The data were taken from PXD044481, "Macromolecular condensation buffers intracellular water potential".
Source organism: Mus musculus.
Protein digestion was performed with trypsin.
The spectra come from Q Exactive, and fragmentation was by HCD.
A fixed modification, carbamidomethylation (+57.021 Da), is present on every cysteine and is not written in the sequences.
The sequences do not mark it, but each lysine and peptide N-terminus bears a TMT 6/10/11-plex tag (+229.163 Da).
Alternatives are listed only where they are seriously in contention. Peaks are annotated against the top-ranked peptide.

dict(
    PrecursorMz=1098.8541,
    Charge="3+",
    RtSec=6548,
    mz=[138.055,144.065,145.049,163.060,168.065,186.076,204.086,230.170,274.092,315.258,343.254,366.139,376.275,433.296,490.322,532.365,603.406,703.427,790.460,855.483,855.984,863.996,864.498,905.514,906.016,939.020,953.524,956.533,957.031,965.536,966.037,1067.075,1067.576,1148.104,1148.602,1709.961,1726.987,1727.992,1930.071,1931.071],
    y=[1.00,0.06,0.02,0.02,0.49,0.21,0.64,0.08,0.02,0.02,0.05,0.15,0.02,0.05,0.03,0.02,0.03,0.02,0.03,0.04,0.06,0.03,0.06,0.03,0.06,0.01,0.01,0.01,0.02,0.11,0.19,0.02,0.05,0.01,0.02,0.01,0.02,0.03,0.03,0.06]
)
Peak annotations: 138.055 (oxonium HexNAc fragment), 144.065 (oxonium HexNAc fragment), 168.065 (oxonium HexNAc-2H2O), 186.076 (oxonium HexNAc-H2O), 204.086 (oxonium HexNAc), 230.170 (intact tag), 315.258 (a1), 343.254 (b1), 366.139 (oxonium HexHexNAc), 376.275 (y1), 433.296 (y2), 490.322 (b2), 532.365 (y3), 603.406 (b3), 703.427 (y5), 790.460 (y6), 863.996 (Y0^2), 864.498 (Y0^2+i), 953.524 (y7), 965.536 (Y1^2), 966.037 (Y1^2+i), 1067.075 (Y2^2), 1148.104 (Y3^2), 1148.602 (Y3^2+i), 1726.987 (Y0), 1727.992 (Y0+i), 1930.071 (Y1), 1931.071 (Y1+i)
Candidate sequences:
#1 LFLGNYSGNVGK, glycosylated (about 1566 Da of glycan, composition uncertain), taking the precursor as the M+2 isotope peak: probable, 90%